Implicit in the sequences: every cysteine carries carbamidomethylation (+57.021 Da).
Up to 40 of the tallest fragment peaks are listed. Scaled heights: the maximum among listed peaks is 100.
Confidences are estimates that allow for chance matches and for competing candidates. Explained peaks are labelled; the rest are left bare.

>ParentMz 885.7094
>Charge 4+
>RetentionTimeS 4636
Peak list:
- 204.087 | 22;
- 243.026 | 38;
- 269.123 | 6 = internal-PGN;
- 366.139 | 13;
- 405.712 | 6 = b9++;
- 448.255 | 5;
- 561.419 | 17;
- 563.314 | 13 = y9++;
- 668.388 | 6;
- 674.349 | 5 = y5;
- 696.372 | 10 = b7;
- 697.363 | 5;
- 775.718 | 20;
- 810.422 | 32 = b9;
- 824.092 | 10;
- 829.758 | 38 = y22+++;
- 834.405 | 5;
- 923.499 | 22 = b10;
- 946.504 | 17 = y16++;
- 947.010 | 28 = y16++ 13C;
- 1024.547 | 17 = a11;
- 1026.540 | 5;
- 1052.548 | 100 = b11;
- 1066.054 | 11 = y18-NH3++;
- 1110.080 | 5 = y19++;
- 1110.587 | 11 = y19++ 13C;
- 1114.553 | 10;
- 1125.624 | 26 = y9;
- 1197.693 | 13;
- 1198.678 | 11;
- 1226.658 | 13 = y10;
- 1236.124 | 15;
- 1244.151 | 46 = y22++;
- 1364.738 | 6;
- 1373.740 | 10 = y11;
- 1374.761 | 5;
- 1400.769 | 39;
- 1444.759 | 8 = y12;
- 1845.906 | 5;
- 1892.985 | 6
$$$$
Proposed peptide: SRPQGAVGGLEPGNAQQPNVHAFTPLQLQELER picked at isotope +1
Match confidence: 90%
Formula: C153H244N48O49
Monoisotopic mass: 3537.8077 Da
Explained intensity: 62%
Source protein: Rhox homeobox family member 2 (RHOXF2, Q9BQY4)
Order not fixed by the main ion series: S1-V7, P12-N14, A15-Q17, P18-H21, P25-L28, Q29-R33

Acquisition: The sample was obtained from Homo sapiens. Recorded for this sample: strain: NB4; material: cells; medium: RPMI-1640; method: label-free nanoLC-MS/MS, Q Exactive, Top10 HCD. Spectra were acquired by HCD fragmentation.